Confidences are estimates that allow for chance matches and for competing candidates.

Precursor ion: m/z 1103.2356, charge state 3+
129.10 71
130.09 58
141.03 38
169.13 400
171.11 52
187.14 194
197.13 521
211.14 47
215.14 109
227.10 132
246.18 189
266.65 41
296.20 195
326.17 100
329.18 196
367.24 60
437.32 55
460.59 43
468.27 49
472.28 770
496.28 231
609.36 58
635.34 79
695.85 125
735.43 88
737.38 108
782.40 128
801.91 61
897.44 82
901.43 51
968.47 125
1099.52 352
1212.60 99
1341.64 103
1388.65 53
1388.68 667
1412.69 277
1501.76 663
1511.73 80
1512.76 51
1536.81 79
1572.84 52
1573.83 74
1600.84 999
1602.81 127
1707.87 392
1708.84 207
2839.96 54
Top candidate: TINIHRPFM(ox)FDLVPVVAEIMADFYPEVK
Estimated probability: 99%
Chemical formula: C155H235N35O41S2 | Calculated monoisotopic mass: 3306.6821 Da | Cleavages seen: 17 of 27 | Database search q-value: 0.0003 | Source protein: Alanine--tRNA ligase (alaS, O34526) | Organism: Bacillus subtilis | Neutral mass: 3306.685 Da | Order not fixed by the main ion series: T1-I2, I4-R6, P7-D11, P14-V15, P25-E26, V27-K28
Ions assigned: 129.10 y1-H2O | 130.09 y1-NH3 | 171.11 internal VA | 187.14 a2 | 197.13 b2-H2O | 215.14 b2 | 227.10 internal PE | 246.18 y2 | 296.20 internal VPV | 326.17 internal PEV | 329.18 b3 | 367.24 internal PVVA | 472.28 y4 | 496.28 internal PVVAE | 609.36 internal PVVAEI | 635.34 y5 | 735.43 b6 | 782.40 y6 | 897.44 y7 | 968.47 y8 | 1099.52 y9 | 1212.60 y10 | 1341.64 y11 | 1388.68 b11 | 1412.69 y12 | 1501.76 b12 | 1511.73 y13 | 1572.84 a13 | 1600.84 b13 | 1707.87 y15

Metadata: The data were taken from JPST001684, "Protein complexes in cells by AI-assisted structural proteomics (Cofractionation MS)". The sample material stems from Bacillus subtilis subsp. subtilis str. 168. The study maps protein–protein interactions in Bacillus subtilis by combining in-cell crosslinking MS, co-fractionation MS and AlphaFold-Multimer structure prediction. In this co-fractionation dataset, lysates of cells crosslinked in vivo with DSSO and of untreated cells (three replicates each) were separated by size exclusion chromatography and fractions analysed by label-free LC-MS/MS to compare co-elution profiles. The sample: strain: 168. Proteins were proteolysed with trypsin. Acquisition was done on Q Exactive.